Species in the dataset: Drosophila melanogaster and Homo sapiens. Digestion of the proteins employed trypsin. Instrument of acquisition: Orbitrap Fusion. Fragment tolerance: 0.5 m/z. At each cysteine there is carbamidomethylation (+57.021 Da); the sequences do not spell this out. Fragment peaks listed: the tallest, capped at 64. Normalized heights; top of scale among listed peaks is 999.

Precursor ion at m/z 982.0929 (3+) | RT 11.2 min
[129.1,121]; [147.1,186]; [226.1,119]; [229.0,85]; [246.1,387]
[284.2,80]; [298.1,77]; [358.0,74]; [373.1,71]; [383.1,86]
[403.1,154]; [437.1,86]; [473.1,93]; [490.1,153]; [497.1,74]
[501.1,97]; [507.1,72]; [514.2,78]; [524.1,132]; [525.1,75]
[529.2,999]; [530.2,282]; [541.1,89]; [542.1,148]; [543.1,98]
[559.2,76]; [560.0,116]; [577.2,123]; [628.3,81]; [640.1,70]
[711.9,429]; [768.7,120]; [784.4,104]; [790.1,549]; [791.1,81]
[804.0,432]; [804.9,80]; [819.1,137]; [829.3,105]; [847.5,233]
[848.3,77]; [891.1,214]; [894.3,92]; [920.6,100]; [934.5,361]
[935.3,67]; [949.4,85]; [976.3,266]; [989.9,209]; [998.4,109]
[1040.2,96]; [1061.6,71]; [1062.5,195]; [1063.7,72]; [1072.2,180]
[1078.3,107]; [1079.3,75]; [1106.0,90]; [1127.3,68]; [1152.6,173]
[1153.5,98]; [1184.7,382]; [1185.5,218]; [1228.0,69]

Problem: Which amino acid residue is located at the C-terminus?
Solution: Lysine, written K.

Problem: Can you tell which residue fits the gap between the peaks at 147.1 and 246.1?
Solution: The spacing comes out at 99.0. That corresponds to valine (V), residue mass 99.1.

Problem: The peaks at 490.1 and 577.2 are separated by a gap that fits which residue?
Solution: The gap is 87.1, which matches serine (S), residue mass 87.0.

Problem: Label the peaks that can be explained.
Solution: 129.1 y1-H2O; 147.1 y1; 229.0 y2-NH3; 246.1 y2; 403.1 b4; 473.1 b5-NH3; 490.1 b5; 529.2 y5; 530.2 y5 isotope; 559.2 b6-H2O; 577.2 b6; 711.9 y14^2+; 790.1 y23^3+; 804.0 y16^2+; 819.1 y24^3+; 829.3 y8; 847.5 y17^2+; 891.1 y18^2+; 934.5 y19^2+; 949.4 b9 or y9-NH3; 976.3 precursor-H2O^3+; 998.4 y20^2+; 1072.2 y21^2+; 1184.7 y23^2+; 1228.0 y24^2+

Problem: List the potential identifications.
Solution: SSNNSSPQM(+15.99)QSSSPSPASSNHANDPADVK
Match confidence: confident, 99%

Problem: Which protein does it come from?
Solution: Uncharacterized protein, isoform B (Ankrd11, Q8IQI3, Drosophila melanogaster), residues 325 to 353; the same sequence is also encoded elsewhere (other genes: 1).

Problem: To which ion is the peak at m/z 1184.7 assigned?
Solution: The peak at m/z 1184.7 belongs to y23^2+, i.e. the last 23 residues (PQMQSSSPSPASSNHANDPADVK), charge 2+.

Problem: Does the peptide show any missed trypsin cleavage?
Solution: The peptide contains none.

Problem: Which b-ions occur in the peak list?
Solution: b4, b5 and b6.